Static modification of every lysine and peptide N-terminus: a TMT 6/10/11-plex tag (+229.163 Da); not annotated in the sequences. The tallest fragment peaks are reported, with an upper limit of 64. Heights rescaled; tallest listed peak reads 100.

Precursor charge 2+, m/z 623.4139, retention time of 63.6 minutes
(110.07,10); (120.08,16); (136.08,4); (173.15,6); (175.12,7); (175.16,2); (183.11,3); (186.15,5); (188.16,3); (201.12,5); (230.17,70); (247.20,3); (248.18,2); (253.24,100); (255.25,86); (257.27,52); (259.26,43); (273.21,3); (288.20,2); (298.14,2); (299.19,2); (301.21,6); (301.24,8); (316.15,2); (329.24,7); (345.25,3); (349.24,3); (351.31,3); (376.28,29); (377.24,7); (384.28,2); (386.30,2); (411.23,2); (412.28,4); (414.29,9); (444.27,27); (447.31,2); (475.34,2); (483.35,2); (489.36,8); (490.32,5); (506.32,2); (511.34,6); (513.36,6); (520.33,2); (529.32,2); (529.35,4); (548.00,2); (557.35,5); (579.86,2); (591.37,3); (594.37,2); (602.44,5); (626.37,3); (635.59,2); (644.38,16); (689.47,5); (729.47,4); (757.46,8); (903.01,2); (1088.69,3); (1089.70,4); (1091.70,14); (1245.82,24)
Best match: VDLSLIK, firm
PTMs: only the fixed ones
Formula: C52[13C]8H106N10[15N]2O15
Monoisotopic mass: 1244.8110 Da
Share of listed intensity explained: 32%
Neutral mass: 1244.813 Da
Peaks accounted for:
(110.07,10) [unknown]; (120.08,16) [unknown]; (136.08,4) [unknown]; (173.15,6) [unknown]; (175.12,7) [unknown]; (175.16,2) [unknown]; (183.11,3) [unknown]; (186.15,5) [unknown]; (188.16,3) [unknown]; (201.12,5) [unknown]; (230.17,70) [cleaved tag]; (247.20,3) [unknown]; (248.18,2) [unknown]; (253.24,100) [unknown]; (255.25,86) [unknown]; (257.27,52) [unknown]; (259.26,43) [unknown]; (273.21,3) [unknown]; (288.20,2) [unknown]; (298.14,2) [unknown]; (299.19,2) [unknown]; (301.21,6) [unknown]; (301.24,8) [a1]; (316.15,2) [unknown]; (329.24,7) [b1]; (345.25,3) [unknown]; (349.24,3) [unknown]; (351.31,3) [unknown]; (376.28,29) [y1]; (377.24,7) [unknown]; (384.28,2) [unknown]; (386.30,2) [unknown]; (411.23,2) [unknown]; (412.28,4) [unknown]; (414.29,9) [unknown]; (444.27,27) [b2]; (447.31,2) [unknown]; (475.34,2) [unknown]; (483.35,2) [unknown]; (489.36,8) [y2]; (490.32,5) [unknown]; (506.32,2) [unknown]; (511.34,6) [unknown]; (513.36,6) [unknown]; (520.33,2) [unknown]; (529.32,2) [unknown]; (529.35,4) [a3]; (548.00,2) [unknown]; (557.35,5) [b3]; (579.86,2) [unknown]; (591.37,3) [unknown]; (594.37,2) [unknown]; (602.44,5) [y3]; (626.37,3) [b4-H2O]; (635.59,2) [unknown]; (644.38,16) [b4]; (689.47,5) [y4]; (729.47,4) [a5]; (757.46,8) [b5]; (903.01,2) [unknown]; (1088.69,3) [unknown]; (1089.70,4) [unknown]; (1091.70,14) [unknown]; (1245.82,24) [p]

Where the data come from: Species: Lathyrus oleraceus subsp. oleraceus. Conditions of this sample: material: seed protein isolate. Protease used: trypsin. Instrument | Q Exactive.